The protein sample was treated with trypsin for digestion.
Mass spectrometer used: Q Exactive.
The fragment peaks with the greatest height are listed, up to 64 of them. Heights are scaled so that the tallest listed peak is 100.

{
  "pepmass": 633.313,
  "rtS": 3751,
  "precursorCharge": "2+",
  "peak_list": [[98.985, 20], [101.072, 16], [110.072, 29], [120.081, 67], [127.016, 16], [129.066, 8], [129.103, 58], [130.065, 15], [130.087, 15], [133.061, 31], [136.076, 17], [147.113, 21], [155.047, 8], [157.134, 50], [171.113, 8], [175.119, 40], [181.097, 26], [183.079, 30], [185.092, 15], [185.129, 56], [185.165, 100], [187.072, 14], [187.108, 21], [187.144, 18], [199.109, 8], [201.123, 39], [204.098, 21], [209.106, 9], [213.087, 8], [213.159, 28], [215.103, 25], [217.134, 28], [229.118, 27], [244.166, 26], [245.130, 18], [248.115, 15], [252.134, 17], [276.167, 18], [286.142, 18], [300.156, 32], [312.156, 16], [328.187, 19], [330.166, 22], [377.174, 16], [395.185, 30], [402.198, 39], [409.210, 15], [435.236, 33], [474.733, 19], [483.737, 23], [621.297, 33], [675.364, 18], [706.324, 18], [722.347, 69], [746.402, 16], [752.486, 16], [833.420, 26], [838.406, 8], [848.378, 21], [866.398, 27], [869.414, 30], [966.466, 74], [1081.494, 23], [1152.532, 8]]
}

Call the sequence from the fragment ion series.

Taking the precursor at m/z 633.313 with its charge of 2+, we get a neutral mass of 1264.611 Da.

y series from the C-terminal end, starting value H2O + H+ (19.018):
y1 175.119: +156.101 = R
y3 435.236: +260.117 = a mass that would fit L/I + M(+15.99), or P + Y
y 621.297: +186.061 = a mass that would fit W, or A + D, or E + G
y 722.347: +101.050 = T
y 869.414: +147.067 = F
y 966.466: +97.052 = P
y 1081.494: +115.028 = D
y 1152.532: +71.038 = A
Last y -> MH+ (whole peptide): 113.09 = L/I

From a start of one proton (1.007), the b ions read from the N-terminal end:
b2 185.129: +184.122 = a mass that would fit A + L/I
b3 300.156: +115.027 = D

What the steps support is LADPFT{186.061}{260.117}R; they leave the rest open. Any L could be I.

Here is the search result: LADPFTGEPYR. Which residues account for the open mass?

186.061: GE, 186.064 by calculation
260.117: PY, 260.116 by calculation
Calculated mass 1264.609 Da; observed 1264.611 Da.

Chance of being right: 99%
Peak assignments: 175.119 -> y1 | 435.236 -> y3 | 621.297 -> y5 | 722.347 -> y6 | 869.414 -> y7 | 966.466 -> y8 | 483.737 -> y8++ | 1081.494 -> y9 | 1152.532 -> y10 | 185.129 -> b2 | 300.156 -> b3 | 474.733 -> y8-H2O++ | 157.134 -> a2 | 120.081 -> immonium F | 136.076 -> immonium Y